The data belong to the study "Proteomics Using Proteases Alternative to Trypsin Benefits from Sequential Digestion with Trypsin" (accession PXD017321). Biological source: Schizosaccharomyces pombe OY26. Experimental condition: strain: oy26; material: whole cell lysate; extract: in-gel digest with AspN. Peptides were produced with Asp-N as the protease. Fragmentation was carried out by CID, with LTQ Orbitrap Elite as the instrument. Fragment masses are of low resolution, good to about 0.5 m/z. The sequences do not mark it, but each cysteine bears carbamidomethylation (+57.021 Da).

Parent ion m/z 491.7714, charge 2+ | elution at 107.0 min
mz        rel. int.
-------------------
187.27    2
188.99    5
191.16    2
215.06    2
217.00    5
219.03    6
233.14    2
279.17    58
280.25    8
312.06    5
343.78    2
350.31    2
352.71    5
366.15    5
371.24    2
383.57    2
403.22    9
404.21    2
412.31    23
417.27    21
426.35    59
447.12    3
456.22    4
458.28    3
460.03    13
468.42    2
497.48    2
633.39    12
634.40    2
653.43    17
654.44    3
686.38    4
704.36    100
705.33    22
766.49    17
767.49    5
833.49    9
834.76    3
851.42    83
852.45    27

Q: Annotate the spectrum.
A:
279.17,y_2 +FL
350.31,y_3 +A
653.43,y_5 +RF
766.49,y_6 +L
217.00,b_2 +DT
633.39,b_5 +LRF
704.36,b_6 +A
851.42,b_7 +F
426.35,b_7(2+)
312.06,b_3-H2O
686.38,b_6-H2O
833.49,b_7-H2O
417.27,b_7-H2O(2+)
188.99,a_2
458.28,a_4
634.40,b_5 M+1
654.44,y_5 M+1
705.33,b_6 M+1
767.49,y_6 M+1
852.45,b_7 M+1

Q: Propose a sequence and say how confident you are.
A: DTLRFAFL (almost certain)

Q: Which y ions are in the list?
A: y2, y3, y5 and y6.

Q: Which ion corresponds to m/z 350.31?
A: At m/z 350.31 the ion is y_3, which denotes the last 3 residues (AFL), charge 1+.

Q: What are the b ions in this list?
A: b2, b5, b6 and b7.

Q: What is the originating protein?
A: Putative protein disulfide-isomerase C1F5.02 (SPAC1F5.02, Q10057), residues 278 to 285.